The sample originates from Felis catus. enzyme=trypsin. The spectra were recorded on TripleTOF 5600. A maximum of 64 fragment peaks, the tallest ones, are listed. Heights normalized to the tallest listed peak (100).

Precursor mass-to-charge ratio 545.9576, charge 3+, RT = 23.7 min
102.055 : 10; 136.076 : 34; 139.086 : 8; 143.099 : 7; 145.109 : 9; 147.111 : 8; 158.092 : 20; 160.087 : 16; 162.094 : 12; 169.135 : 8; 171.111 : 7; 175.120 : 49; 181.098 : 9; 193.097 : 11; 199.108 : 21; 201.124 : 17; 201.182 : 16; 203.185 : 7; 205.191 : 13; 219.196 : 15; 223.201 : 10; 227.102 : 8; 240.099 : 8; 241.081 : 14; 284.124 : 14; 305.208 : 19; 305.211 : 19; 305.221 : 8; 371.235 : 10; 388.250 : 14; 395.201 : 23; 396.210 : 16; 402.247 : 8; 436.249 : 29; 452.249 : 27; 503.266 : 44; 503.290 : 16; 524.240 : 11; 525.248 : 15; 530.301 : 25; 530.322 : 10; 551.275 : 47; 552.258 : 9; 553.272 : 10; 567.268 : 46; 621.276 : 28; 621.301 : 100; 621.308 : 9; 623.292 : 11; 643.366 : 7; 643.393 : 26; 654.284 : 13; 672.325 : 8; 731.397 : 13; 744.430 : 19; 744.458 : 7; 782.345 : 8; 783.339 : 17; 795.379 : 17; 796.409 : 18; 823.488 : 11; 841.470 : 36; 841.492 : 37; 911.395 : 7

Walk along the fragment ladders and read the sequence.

The neutral mass calculated from the precursor m/z 545.9576 and charge 3+ is 1634.851 Da.

Beginning at water plus a proton (19.018), read the y ions from the C-terminus:
y1 175.120: +156.102 = R
y3 402.247: +227.127 = a gap that could be A + R, or L/I + N, or Q + V
y4 530.301: +128.054 = Q
y5 643.393: +113.092 = L/I
y6 744.430: +101.037 = T
y7 841.492: +97.062 = P
From: last y ion; to: whole peptide (MH+); difference: 794.37 = a gap, not read here

Stepping through the b ions from the N-terminus, beginning from a proton (1.007):
b1 452.249: +451.242 = M(+15.99) with the terminal +304.21
b2 567.268: +115.019 = D
b4 795.379: +228.111 = a gap that could be D + L/I, or E + V, or M + P

Result: [+304.2054]-M[+15.9949]D[228.111]PTLQ[227.127]R, incomplete where a mass is shown. L stands for leucine or isoleucine, which have the same mass.

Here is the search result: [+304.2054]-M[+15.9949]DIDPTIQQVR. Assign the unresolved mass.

ID weighs 228.111, for the gap of 228.111.
QV weighs 227.127, for the gap of 227.127.
Calculated mass 1634.860 Da; observed 1634.851 Da.

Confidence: 0.99
Annotation: 175.120 y1; 567.268 b2; 841.492 y7; 452.249 b1; 643.393 y5; 530.301 y4; 158.092 y1-NH3; 305.211 cleaved tag; 744.430 y6; 795.379 b4; 823.488 y7-H2O; 402.247 y3